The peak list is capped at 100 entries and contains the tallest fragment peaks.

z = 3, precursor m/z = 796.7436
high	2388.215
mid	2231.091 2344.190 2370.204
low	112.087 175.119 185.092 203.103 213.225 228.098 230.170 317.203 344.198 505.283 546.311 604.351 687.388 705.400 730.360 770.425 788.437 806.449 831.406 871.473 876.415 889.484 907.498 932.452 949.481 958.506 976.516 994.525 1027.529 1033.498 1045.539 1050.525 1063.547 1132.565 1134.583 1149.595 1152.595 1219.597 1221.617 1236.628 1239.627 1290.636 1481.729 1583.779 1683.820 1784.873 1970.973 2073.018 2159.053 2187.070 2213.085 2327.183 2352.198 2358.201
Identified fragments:
175.119 → y(1)
546.311 → y(5)
949.481 → y(9)
1050.525 → y(10)
1149.595 → y(11)
1236.628 → y(12)
1481.729 → y(15)
1683.820 → y(17)
1784.873 → y(18)
1970.973 → y(20)
317.203 → b(1)
505.283 → b(3)
604.351 → b(4)
705.400 → b(5)
806.449 → b(6)
907.498 → b(7)
994.525 → b(8)
1152.595 → b(10)
1239.627 → b(11)
730.360 → y(7)-NH3
831.406 → y(8)-NH3
932.452 → y(9)-NH3
1033.498 → y(10)-NH3
1132.565 → y(11)-NH3
1219.597 → y(12)-NH3
1290.636 → y(13)-NH3
687.388 → b(5)-H2O
788.437 → b(6)-H2O
889.484 → b(7)-H2O
976.516 → b(8)-H2O
1063.547 → b(9)-H2O
1134.583 → b(10)-H2O
1221.617 → b(11)-H2O
2388.215 → prec
112.087 → immonium R-NH3
230.170 → whole tag
Suggested sequence: (+229.16)-STSVTTTSSASVTTTSNASGRR
Reliability: 0.99
PTMs: a TMT 6/10/11-plex tag on the N-terminus
Chemical formula: C91[13C]4H167N30[15N]O40
Precursor error: -0.1 ppm
Share of listed intensity explained: 68%
Bonds covered: 14 of 21
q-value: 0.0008
Protein match: Keratin, type I cytoskeletal 13 (KRT13, P13646)
Location: 430-451
Species: Homo sapiens

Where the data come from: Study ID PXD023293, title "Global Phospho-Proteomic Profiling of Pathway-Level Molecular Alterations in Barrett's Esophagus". Biological source: Homo sapiens. Experimental condition: material: esophageal biopsy; multiplexed: Barrett's esophagus, paired adjacent normal and non-Barrett's control biopsies. Digestion enzyme: trypsin. The measurements were made on Q Exactive HF-X. Peaks come from MaxQuant's processed lists, in which most multiply charged fragments are given as 1+.